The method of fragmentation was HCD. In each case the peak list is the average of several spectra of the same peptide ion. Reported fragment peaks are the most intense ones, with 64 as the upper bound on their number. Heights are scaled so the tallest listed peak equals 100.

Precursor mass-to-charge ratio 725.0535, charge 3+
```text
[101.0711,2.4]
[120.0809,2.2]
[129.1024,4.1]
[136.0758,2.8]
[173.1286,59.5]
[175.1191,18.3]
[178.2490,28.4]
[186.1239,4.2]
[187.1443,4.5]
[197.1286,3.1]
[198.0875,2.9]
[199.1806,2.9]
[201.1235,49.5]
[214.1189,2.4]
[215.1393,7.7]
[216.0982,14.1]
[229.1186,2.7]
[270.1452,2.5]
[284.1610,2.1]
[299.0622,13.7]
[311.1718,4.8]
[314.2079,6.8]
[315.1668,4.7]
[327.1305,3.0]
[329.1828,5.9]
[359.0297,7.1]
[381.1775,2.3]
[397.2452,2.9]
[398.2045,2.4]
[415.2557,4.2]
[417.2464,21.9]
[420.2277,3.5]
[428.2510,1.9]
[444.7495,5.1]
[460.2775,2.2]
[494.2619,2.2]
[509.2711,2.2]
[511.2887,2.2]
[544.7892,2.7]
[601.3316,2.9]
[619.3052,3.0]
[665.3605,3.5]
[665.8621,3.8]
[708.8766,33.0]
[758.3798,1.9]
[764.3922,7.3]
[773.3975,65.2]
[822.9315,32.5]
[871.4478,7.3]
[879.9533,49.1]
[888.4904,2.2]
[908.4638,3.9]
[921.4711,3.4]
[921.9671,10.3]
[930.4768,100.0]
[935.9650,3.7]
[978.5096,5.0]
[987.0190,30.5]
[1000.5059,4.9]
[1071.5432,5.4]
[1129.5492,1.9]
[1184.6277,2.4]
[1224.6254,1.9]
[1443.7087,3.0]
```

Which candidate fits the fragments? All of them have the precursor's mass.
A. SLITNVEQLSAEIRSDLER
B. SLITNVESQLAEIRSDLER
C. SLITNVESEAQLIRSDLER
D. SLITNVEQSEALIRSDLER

Option: B; peptide: SLITNVESQLAEIRSDLER.

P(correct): 99%
Annotation:
101.0711: imm(Q)
173.1286: a2
175.1191: y1
186.1239: internal NV-28
187.1443: internal IT-28
197.1286: internal IT-18
198.0875: internal TN-18
201.1235: b2
214.1189: internal NV
215.1393: internal IT
216.0982: internal TN
229.1186: internal VE
311.1718: internal ITN-18
314.2079: b3
315.1668: internal TNV
329.1828: internal ITN
397.2452: b4-18
415.2557: b4
417.2464: y3
428.2510: internal ITNV
444.7495: y7^2+
509.2711: y8^2+
511.2887: b5-18
544.7892: y9^2+
601.3316: y10^2+
619.3052: y5
665.3605: y11^2+
665.8621: y11^2+ isotope
708.8766: y12^2+
758.3798: y6-17
764.3922: y13-18^2+
773.3975: y13^2+
822.9315: y14^2+
879.9533: y15^2+
888.4904: y7
921.4711: y16-18^2+
921.9671: y16-17^2+
930.4768: y16^2+
978.5096: y17-17^2+
987.0190: y17^2+
1000.5059: y8-17
1071.5432: y9-17
1184.6277: y10-17